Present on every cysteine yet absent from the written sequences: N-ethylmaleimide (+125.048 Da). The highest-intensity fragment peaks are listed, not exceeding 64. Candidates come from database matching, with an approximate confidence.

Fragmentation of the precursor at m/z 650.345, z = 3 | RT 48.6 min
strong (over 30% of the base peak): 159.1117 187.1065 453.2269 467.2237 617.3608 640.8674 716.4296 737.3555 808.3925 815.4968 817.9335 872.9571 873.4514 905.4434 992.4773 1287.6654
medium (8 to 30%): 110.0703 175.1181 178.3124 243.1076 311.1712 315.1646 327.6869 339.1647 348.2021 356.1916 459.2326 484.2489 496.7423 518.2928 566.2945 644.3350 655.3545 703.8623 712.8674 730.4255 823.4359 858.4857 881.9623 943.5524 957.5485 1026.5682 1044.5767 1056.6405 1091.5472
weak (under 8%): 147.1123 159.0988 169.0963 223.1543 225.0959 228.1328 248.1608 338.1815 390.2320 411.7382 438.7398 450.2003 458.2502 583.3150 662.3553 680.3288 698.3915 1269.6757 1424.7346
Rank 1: SVQPLHPVVSPAGNVYER
ID confidence: firm, 99%
Chemical formula: C87H137N25O26 | Theoretical neutral mass: 1948.0167 Da | Share of listed intensity explained: 69% | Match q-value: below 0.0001 | Observed mass: 1948.013 Da
Assignments: 175.1181: y1 | 467.2237: y3 | 566.2945: y4 | 680.3288: y5 | 737.3555: y6 | 808.3925: y7 | 905.4434: y8 | 453.2269: y8^2 | 992.4773: y9 | 496.7423: y9^2 | 1091.5472: y10 | 1287.6654: y12 | 644.3350: y12^2 | 1424.7346: y13 | 712.8674: y13^2 | 817.9335: y15^2 | 881.9623: y16^2 | 187.1065: b2 | 315.1646: b3 | 662.3553: b6 | 858.4857: b8 | 957.5485: b9 | 1044.5767: b10 | 1269.6757: b13 | 823.4359: b16^2 | 450.2003: y3-NH3 | 703.8623: y13-H2O^2 | 872.9571: y16-H2O^2 | 873.4514: y16-NH3^2 | 169.0963: b2-H2O | 1026.5682: b10-H2O | 159.1117: a2 | 228.1328: internal VQ | 243.1076: internal AGN | 348.2021: internal PLH | 110.0703: imm(H)

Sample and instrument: Species in the dataset: Yarrowia lipolytica and Rhodotorula toruloides. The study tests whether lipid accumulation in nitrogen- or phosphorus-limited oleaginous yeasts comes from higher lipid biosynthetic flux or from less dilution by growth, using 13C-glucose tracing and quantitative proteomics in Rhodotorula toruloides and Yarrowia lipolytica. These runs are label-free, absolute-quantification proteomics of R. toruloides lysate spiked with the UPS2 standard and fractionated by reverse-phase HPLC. Sample details: strain: IFO0880; material: cells; method: label-free data-dependent acquisition, Orbitrap Fusion Lumos. The proteins were cleaved with trypsin. Fragment ions were generated by HCD.